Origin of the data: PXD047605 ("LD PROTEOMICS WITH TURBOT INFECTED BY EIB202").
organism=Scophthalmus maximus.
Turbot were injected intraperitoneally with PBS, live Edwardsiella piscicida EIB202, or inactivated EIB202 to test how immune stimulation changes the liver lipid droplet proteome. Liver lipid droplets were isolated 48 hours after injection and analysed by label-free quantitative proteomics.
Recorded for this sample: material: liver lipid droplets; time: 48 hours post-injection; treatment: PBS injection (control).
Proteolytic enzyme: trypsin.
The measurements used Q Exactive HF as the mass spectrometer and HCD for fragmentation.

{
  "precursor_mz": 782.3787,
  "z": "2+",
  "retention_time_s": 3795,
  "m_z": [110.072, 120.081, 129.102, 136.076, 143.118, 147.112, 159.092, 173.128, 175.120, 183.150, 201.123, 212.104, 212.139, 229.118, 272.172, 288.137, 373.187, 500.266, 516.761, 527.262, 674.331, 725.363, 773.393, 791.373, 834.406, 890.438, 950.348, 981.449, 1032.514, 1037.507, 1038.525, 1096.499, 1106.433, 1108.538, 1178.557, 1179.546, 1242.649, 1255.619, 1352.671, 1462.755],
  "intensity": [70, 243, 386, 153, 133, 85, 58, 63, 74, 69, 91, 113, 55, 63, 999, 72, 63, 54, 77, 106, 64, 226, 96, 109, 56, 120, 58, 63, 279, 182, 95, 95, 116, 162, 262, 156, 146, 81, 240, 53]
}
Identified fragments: 120.081 -> imm. F; 175.120 -> y1; 212.104 -> b3; 272.172 -> y2; 527.262 -> b6; 674.331 -> b7; 725.363 -> y12^2+; 773.393 -> b8; 791.373 -> y6; 890.438 -> y7; 1037.507 -> y8; 1108.538 -> y9; 1255.619 -> y10; 1352.671 -> y11
Candidates:
#1 GGPPFAFVQFEDPR: 90%
Elemental formula: C74H102N18O20
Monoisotopic mass: 1562.7518 Da
Precursor mass error: -5.7 ppm
Cleavages seen: 9 of 13
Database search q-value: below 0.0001
Neutral mass: 1562.743 Da
Order taken from the database: Q9-D12